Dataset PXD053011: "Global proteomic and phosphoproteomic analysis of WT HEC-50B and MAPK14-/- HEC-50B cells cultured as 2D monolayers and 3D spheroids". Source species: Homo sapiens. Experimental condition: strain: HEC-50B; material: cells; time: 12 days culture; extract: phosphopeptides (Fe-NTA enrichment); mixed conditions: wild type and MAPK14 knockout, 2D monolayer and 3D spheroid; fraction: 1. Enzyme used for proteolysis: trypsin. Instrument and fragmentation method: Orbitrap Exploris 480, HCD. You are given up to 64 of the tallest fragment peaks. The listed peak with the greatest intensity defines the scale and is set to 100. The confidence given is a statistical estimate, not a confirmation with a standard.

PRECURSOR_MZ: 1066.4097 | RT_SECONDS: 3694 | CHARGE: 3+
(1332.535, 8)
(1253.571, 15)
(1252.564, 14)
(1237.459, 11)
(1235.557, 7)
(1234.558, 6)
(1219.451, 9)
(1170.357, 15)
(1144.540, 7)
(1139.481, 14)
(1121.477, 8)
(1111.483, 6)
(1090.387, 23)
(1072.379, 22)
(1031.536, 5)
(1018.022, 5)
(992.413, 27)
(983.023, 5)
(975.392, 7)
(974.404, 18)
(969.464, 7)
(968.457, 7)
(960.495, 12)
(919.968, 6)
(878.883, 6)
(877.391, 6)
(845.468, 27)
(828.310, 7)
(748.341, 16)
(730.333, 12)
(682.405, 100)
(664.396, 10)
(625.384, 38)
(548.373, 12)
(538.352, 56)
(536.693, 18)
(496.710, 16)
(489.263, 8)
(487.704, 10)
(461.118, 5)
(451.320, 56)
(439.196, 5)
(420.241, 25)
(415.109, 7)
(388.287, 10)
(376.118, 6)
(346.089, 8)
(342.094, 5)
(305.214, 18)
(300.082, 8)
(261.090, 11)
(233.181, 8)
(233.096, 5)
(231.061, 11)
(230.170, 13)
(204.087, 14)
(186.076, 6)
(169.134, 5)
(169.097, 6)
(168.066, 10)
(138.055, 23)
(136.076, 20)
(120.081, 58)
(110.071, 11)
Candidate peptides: {"(+304.21)-DS(+79.97)GSDEDFLMEDDDDS(+79.97)DYGSSK(+304.21)": "75%", "(+304.21)-DSGS(+79.97)DEDFLMEDDDDS(+79.97)DYGSSK(+304.21)": "20%"}
The fragments leave the site open.
From protein: Nuclear ubiquitous casein and cyclin-dependent kinase substrate 1 (NUCKS1, Q9H1E3)
Residues: 129-150
Species: Homo sapiens
Neutral mass: 3196.207 Da
Marked peaks (top candidate): 120.081 (F immonium), 136.076 (Y immonium), 231.061 (DD internal), 233.096 (ME-CO internal), 261.090 (ME internal), 305.214 (whole tag), 346.089 (DDD internal), 376.118 (MED internal), 420.241 (b1), 451.320 (y1), 461.118 (DDDD internal), 489.263 (b2-H3PO4), 538.352 (y2), 625.384 (y3), 664.396 (y4-H2O), 682.405 (y4), 748.341 (b5-H3PO4), 828.310 (b5-H2O), 845.468 (y5), 877.391 (b6-H3PO4), 960.495 (y6), 992.413 (b7-H3PO4), 1072.379 (b7-H2O), 1090.387 (b7), 1139.481 (b8-H3PO4), 1144.540 (y8-H3PO4), 1219.451 (b8-H2O), 1237.459 (b8), 1252.564 (b9-H3PO4), 1253.571 (b9-H3PO4 isotope), 1332.535 (b9-H2O)